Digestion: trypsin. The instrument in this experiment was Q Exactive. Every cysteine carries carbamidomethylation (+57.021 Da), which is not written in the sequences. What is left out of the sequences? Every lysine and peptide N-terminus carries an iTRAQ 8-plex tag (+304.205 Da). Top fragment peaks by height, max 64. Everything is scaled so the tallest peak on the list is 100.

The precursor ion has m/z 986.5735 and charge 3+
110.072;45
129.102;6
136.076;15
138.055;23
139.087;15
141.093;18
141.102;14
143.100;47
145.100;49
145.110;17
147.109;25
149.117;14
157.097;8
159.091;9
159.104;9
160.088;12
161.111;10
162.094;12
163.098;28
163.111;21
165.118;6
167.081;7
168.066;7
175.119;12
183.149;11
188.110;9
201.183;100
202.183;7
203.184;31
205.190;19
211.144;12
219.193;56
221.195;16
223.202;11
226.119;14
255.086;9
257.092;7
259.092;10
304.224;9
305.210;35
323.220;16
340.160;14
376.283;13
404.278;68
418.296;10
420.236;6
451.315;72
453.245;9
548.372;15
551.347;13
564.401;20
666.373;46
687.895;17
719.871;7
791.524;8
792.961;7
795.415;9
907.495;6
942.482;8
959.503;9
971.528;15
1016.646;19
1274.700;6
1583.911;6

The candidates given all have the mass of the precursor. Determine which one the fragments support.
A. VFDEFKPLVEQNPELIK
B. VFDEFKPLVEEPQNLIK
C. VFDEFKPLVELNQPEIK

Selected: B, VFDEFKPLVEEPQNLIK.

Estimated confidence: 99%
Assigned peaks: 451.315 [y1] | 564.401 [y2] | 791.524 [y4] | 1583.911 [y11] | 404.278 [b1] | 551.347 [b2] | 666.373 [b3] | 795.415 [b4] | 942.482 [b5] | 687.895 [b6++] | 792.961 [b8++] | 971.528 [b11++] | 376.283 [a1] | 340.160 [PQN internal] | 453.245 [PQNL internal] | 305.210 [cleaved tag]